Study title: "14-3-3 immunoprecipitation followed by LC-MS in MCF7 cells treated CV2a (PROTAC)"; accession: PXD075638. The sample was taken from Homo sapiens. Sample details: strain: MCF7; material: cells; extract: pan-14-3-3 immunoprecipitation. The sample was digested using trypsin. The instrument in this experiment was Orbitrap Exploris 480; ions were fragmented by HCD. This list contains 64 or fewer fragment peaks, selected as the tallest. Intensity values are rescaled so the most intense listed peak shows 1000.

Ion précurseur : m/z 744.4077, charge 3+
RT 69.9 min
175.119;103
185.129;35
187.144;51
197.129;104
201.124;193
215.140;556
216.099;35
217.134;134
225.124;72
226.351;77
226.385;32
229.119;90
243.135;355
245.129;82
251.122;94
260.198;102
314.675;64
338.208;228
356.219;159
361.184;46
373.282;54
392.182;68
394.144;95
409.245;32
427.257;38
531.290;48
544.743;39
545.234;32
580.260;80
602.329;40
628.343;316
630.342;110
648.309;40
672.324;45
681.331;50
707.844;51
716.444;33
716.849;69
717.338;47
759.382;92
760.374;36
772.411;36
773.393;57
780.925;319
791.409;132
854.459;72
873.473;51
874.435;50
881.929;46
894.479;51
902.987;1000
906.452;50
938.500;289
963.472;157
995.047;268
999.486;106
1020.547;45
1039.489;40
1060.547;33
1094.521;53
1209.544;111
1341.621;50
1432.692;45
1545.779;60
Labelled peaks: 185.129 internal LA, 187.144 y3++, 197.129 internal PV, 215.140 a2+, 216.099 internal NT, 217.134 internal PF-CO, 225.124 b2-H2O+, 243.135 b2+, 245.129 internal PF, 260.198 y2+, 338.208 b3-H2O+, 356.219 b3+, 373.282 y3+, 409.245 b4-H2O+, 427.257 b4+, 772.411 y14-NH3++, 780.925 y14++, 854.459 y15++, 894.479 y16-NH3++, 902.987 y16++, 938.500 y17++, 995.047 y18++
Ranked matches: {"EILAPFPVRDETFGNTALLK": "good, 90%"}
PTMs: none; Formula: C103H163N25O30; Explained intensity: 57%; Bond coverage: 7 of 19; Protein match: Isoform 5 of Synaptotagmin-like protein 2 (SYTL2, Q9HCH5-7); Residues: 298-317; Precursor neutral mass: 2230.201 Da
Probably co-isolated: DLYANTVLSGGTTM(ox)YPGIADR, charge 3, m/z 744.36; its peaks: 175.119 y1+, 229.119 b2+, 361.184 y3+, 392.182 b3+, 531.290 y5+, 628.343 y6+, 791.409 y7+, 1039.489 y9+, 1341.621 y13+